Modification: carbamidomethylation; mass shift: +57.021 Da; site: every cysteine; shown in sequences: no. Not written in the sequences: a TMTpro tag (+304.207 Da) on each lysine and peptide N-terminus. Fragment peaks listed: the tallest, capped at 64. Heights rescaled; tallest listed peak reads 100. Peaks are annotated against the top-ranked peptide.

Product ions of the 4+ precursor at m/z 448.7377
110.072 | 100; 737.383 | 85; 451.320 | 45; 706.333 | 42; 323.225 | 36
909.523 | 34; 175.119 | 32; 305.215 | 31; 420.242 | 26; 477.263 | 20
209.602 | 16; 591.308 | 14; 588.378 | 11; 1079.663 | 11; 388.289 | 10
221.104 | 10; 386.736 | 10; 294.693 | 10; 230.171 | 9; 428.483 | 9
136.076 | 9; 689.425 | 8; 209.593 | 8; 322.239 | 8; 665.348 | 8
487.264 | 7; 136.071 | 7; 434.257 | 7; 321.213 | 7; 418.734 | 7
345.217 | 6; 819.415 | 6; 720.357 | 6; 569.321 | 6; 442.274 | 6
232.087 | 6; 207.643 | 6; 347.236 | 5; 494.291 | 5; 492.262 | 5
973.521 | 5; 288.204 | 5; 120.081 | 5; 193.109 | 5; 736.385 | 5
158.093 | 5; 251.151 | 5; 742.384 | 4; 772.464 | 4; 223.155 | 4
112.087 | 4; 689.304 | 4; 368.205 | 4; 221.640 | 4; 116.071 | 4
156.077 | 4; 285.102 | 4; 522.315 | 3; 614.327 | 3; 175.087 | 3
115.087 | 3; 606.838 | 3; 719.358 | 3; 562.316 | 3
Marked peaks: {"y1": 451.320, "y2": 588.378, "y2^2": 294.693, "y3": 689.425, "y3^2": 345.217, "y4^2": 418.734, "y5": 973.521, "y5^2": 487.264, "b1": 420.242, "b2": 477.263, "b3": 591.308, "b4": 706.333, "b5": 819.415, "y4-CH4SO": 772.464, "y4-CH4SO^2": 386.736, "y5-CH4SO": 909.523, "b4-NH3": 689.304, "immonium H": 110.072, "whole tag": 305.215}
Best match: DGNDLHM[+15.9949]THK (prob. 99%)
PTMs: oxidation on M7
Theoretical neutral mass: 1790.9231 Da
Precursor mass error: -0.8 ppm
Intensity explained: 49%
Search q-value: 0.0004
Source protein: DnaJ homolog subfamily A member 2 (DNAJA2, A0A9F2WKC7)
Position in protein: 263-272
Precursor neutral mass: 1790.922 Da

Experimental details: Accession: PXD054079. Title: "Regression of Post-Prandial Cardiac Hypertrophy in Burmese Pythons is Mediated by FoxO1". The sample comes from Python bivittatus. Sample details: material: heart ventricle tissue; mixed: pooled feeding timepoints (TMT multiplex). Cleavage enzyme: trypsin. Spectra from Q Exactive HF-X. Processing: isotope clusters collapsed and converted to charge 1; other peaks left as measured.